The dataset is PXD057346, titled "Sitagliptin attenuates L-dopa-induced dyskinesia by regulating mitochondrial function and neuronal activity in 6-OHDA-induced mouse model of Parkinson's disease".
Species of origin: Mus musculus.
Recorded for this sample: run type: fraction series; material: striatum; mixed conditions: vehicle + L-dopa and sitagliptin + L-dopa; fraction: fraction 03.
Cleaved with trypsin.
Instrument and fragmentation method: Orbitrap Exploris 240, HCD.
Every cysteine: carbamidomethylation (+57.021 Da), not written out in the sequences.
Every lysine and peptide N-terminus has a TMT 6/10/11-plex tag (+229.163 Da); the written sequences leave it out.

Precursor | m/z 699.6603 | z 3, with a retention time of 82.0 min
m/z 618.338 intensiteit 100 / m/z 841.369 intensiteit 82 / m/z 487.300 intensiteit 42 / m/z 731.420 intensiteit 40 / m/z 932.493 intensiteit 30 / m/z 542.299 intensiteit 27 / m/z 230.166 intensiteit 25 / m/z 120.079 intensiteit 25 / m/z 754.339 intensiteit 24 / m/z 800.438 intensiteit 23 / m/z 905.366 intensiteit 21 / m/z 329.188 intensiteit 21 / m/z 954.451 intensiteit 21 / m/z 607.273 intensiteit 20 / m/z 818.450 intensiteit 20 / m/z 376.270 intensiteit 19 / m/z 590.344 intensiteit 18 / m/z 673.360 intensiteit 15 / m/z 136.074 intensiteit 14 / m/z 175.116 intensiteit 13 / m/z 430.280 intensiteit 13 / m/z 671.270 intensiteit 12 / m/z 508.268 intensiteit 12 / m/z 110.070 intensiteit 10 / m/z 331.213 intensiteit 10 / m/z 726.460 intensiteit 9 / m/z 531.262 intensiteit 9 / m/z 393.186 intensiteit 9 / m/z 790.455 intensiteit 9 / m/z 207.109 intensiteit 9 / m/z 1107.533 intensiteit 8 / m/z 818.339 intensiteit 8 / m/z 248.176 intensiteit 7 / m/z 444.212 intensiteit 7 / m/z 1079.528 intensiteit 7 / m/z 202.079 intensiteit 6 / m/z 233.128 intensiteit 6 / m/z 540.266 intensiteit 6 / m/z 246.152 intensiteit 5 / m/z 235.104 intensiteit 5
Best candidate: TVGMLSNM[Oxidation]ISFYDM[Oxidation]AR
P(correct): 99%
Next best: none
Molecular formula: C87[13C]4H146N21[15N]O28S3 | Calculated mass: 2095.9944 Da | Precursor error: -16.8 ppm | Bond coverage: 14 of 15 | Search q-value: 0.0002 | Protein match: V-type proton ATPase catalytic subunit A (Atp6v1a, P50516) | Species: Mus musculus | Precursor neutral mass: 2095.959 Da | Stretches of unproven order: Y12-D13
Annotation: F immonium at 120.079, Y immonium at 136.074, y1+ at 175.116, internal SN at 202.079, internal SF-CO at 207.109, intact tag at 230.166, internal SF at 235.104, y2+ at 246.152, y3-CH4SO+ at 329.188, b1+ at 331.213, y3+ at 393.186, b2+ at 430.280, y4-CH4SO+ at 444.212, b3+ at 487.300, a4+ at 590.344, y5-CH4SO+ at 607.273, b4+ at 618.338, y5+ at 671.270, b5+ at 731.420, y6-CH4SO+ at 754.339, a6+ at 790.455, b6-H2O+ at 800.438, y6+ at 818.339, b6+ at 818.450, y7-CH4SO+ at 841.369, y7+ at 905.366, b7+ at 932.493, y8-CH4SO+ at 954.451, b8+ at 1079.528